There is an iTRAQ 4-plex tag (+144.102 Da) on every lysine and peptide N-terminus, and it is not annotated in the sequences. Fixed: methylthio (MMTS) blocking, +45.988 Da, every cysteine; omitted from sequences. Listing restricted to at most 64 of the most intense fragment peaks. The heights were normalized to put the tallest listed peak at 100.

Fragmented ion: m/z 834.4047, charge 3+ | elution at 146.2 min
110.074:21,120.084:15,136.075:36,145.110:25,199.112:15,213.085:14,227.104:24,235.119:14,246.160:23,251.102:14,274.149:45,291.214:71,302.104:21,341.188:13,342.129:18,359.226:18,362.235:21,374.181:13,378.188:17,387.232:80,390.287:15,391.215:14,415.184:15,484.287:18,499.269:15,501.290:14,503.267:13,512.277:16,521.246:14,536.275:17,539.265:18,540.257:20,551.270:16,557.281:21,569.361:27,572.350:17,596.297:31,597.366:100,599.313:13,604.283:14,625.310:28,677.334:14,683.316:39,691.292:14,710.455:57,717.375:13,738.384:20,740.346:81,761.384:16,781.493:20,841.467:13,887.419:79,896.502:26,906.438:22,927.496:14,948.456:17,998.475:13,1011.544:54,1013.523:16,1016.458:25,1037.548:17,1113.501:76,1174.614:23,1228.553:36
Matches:
- EIPIIADDYVDPEFGSGCVK | 99%
Modified residues: only the fixed ones | Elemental formula: C106[13C]6H173N23[15N]2O35S2 | Theoretical neutral mass: 2500.2109 Da | Error: -7.5 ppm | Cleavages seen: 16 of 19 | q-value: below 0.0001 | Taxon: Acidithiobacillus ferrooxidans
Explained peaks:
110.074:21 n/a,120.084:15 n/a,136.075:36 immonium Y,145.110:25 cleaved tag,199.112:15 n/a,213.085:14 DP internal,227.104:24 n/a,235.119:14 n/a,246.160:23 a1,251.102:14 n/a,274.149:45 b1,291.214:71 y1,302.104:21 n/a,341.188:13 n/a,342.129:18 DPE internal,359.226:18 n/a,362.235:21 n/a,374.181:13 n/a,378.188:17 n/a,387.232:80 b2,390.287:15 y2,391.215:14 n/a,415.184:15 IADD internal,484.287:18 b3,499.269:15 n/a,501.290:14 n/a,503.267:13 n/a,512.277:16 n/a,521.246:14 n/a,536.275:17 n/a,539.265:18 n/a,540.257:20 n/a,551.270:16 n/a,557.281:21 n/a,569.361:27 n/a,572.350:17 n/a,596.297:31 y4,597.366:100 b4,599.313:13 n/a,604.283:14 n/a,625.310:28 n/a,677.334:14 n/a,683.316:39 n/a,691.292:14 n/a,710.455:57 b5,717.375:13 n/a,738.384:20 n/a,740.346:81 y6,761.384:16 n/a,781.493:20 b6,841.467:13 n/a,887.419:79 y7,896.502:26 n/a,906.438:22 n/a,927.496:14 n/a,948.456:17 n/a,998.475:13 n/a,1011.544:54 b8,1013.523:16 n/a,1016.458:25 y8,1037.548:17 n/a,1113.501:76 y9,1174.614:23 b9,1228.553:36 y10

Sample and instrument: Organism: Acidithiobacillus ferrooxidans ATCC 53993. Recorded for this sample: strain: ATCC 53993; material: cells; itraq mix: control (114), adapted to 100 mM CdSO4 (115), 60 min shock in 75 mM CdSO4 (116). Protease: trypsin. The peptides were measured on TripleTOF 5600.